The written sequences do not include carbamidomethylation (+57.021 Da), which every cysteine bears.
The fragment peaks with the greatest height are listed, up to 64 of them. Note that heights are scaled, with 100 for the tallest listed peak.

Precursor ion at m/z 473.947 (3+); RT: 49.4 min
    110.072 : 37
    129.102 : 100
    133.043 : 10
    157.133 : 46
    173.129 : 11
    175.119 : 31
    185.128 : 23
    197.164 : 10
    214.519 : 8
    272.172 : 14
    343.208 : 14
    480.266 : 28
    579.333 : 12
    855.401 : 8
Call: KIALACALVHAPR 90%
PTMs: only the fixed ones
Chemical formula: C63H110N20O15S
Backbone bonds with an ion: 5 of 12
Order not shown by the fragments: K1-L8
Fragment assignments: 175.119 (y1) | 272.172 (y2) | 343.208 (y3) | 480.266 (y4) | 579.333 (y5) | 110.072 (imm(H)) | 133.043 (imm(C(cam)))

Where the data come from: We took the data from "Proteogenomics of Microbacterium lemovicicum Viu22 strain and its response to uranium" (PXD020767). The sample comes from Microbacterium sp. LEw-1055. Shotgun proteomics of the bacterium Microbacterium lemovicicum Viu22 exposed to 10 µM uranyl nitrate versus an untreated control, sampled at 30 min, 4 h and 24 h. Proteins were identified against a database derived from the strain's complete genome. The sample: strain: Viu22. The protease here was trypsin. Acquisition instrument: Q Exactive HF.